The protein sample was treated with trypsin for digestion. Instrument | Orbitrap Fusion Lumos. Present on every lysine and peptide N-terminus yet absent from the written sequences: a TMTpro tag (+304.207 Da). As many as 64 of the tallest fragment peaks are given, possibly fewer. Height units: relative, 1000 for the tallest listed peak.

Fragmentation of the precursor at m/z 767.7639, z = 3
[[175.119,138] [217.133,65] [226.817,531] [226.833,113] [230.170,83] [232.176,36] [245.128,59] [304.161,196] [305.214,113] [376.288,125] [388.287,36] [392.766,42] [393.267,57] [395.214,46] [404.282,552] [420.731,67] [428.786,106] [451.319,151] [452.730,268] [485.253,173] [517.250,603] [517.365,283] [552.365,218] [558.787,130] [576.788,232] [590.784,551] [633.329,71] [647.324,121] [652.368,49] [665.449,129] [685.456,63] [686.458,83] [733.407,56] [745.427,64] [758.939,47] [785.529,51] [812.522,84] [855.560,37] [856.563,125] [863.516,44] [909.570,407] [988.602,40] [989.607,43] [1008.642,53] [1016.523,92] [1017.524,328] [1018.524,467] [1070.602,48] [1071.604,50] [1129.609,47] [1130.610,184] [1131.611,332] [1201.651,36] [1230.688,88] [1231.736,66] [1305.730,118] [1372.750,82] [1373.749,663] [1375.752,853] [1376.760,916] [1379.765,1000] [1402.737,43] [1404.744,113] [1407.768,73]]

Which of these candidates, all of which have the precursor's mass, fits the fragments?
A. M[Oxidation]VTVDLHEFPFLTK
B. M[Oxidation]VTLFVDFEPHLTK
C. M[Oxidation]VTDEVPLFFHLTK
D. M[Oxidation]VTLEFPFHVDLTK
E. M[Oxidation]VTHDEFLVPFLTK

It is E, M[Oxidation]VTHDEFLVPFLTK. Matches among the b and y ions: 6 for A, 5 for B, 4 for C, 5 for D and 12 for E.

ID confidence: very high
Assigned peaks: [(517.25, "b6++"), (590.78, "b7++"), (909.57, "y5"), (452.73, "b5++"), (552.37, "y2"), (451.32, "y1"), (665.45, "y3"), (647.32, "b8++"), (305.21, "tag ion"), (812.52, "y4"), (1008.64, "y6"), (652.37, "b3"), (395.21, "b4++")]